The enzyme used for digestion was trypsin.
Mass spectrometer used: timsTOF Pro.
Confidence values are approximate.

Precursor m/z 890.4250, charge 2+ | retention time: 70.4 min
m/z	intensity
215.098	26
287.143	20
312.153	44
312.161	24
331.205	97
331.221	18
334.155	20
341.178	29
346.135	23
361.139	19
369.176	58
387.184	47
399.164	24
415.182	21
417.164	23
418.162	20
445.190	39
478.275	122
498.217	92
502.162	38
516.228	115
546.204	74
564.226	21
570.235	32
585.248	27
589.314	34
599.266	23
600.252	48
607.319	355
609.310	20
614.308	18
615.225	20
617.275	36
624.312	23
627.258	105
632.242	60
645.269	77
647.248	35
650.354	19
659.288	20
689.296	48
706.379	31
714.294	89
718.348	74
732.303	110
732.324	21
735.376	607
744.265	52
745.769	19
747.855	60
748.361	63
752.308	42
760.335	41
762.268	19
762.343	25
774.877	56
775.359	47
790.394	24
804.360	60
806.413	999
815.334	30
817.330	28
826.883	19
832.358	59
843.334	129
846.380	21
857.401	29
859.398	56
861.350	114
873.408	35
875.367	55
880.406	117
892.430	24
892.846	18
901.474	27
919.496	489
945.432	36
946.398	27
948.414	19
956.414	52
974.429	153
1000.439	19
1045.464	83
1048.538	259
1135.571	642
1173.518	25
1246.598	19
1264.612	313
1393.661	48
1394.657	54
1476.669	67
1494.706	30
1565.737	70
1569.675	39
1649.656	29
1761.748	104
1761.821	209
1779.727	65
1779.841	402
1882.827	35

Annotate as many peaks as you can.
331.205 → y3
369.176 → b4-18
387.184 → b4
478.275 → y4
498.217 → b5-18
516.228 → b5
607.319 → y5
617.275 → a6
627.258 → b6-18
645.269 → b6
714.294 → b7-18
718.348 → y6-17
732.303 → b7
735.376 → y6
747.855 → y13^2+
748.361 → y13^2+ isotope
806.413 → y7
843.334 → b8-18
861.350 → b8
919.496 → y8
956.414 → b9-18
974.429 → b9
1045.464 → b10
1048.538 → y9
1135.571 → y10
1173.518 → b11
1246.598 → y11-18
1264.612 → y11
1393.661 → y12
1394.657 → y12 isotope
1494.706 → y13
1565.737 → y14
1779.841 → parent

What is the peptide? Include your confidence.
VDATEESELAQEFGVR
Confidence: almost certain, 99%

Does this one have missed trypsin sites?
Zero missed sites.

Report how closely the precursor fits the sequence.
The calculated m/z comes out at 890.4234, for an error of +1.8 ppm.